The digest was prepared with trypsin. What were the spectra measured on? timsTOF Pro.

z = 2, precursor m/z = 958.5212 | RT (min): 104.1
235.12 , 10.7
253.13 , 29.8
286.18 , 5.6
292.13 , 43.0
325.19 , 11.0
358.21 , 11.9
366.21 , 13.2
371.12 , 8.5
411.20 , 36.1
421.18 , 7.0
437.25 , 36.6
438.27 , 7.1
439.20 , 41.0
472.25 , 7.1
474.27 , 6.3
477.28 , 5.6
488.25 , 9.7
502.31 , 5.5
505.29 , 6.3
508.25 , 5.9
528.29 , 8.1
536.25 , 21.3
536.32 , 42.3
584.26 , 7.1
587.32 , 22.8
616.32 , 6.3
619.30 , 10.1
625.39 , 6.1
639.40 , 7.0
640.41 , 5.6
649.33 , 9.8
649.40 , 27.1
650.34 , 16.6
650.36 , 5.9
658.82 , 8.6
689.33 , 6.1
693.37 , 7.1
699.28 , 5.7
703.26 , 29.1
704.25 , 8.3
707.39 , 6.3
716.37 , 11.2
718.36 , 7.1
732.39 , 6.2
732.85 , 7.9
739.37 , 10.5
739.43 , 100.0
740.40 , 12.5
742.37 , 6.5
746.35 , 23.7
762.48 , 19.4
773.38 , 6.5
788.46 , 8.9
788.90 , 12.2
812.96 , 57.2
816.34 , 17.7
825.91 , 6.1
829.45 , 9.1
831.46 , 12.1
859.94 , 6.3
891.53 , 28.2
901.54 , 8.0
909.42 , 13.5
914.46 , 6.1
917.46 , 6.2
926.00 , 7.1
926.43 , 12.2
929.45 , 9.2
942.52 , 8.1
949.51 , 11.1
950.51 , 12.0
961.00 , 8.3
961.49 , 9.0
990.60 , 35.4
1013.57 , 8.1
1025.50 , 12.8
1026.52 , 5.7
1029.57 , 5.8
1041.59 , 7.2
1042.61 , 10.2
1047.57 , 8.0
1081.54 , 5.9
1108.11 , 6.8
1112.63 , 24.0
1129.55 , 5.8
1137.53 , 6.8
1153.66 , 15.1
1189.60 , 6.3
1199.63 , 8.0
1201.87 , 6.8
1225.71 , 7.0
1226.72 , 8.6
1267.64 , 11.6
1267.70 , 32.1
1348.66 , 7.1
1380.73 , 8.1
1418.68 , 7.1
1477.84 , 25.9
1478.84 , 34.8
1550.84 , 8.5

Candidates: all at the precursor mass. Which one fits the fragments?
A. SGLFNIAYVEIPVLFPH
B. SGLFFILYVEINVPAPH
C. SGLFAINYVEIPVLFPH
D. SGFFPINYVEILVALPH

SGFFPINYVEILVALPH, option D.

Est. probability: 99%
Identified fragments:
m/z 253.13: y2+
m/z 292.13: b3+
m/z 358.21: int. FPI
m/z 366.21: y3+
m/z 411.20: a4+
m/z 421.18: b4-H2O+
m/z 437.25: y4+
m/z 439.20: b4+
m/z 488.25: int. PINY
m/z 536.25: b5+
m/z 536.32: y5+
m/z 587.32: int. PINYV
m/z 649.33: b6+
m/z 649.40: y6+
m/z 716.37: int. PINYVE
m/z 739.43: y13++
m/z 746.35: b7-NH3+
m/z 762.48: y7+
m/z 812.96: y14++
m/z 891.53: y8+
m/z 909.42: b8-NH3+
m/z 926.43: b8+
m/z 949.51: p-H2O++
m/z 990.60: y9+
m/z 1025.50: b9+
m/z 1137.53: b10-NH3+
m/z 1153.66: y10+
m/z 1267.64: b11+
m/z 1267.70: y11+
m/z 1380.73: b12+
m/z 1477.84: y13+
m/z 1478.84: y13+ isotope
m/z 1550.84: b14+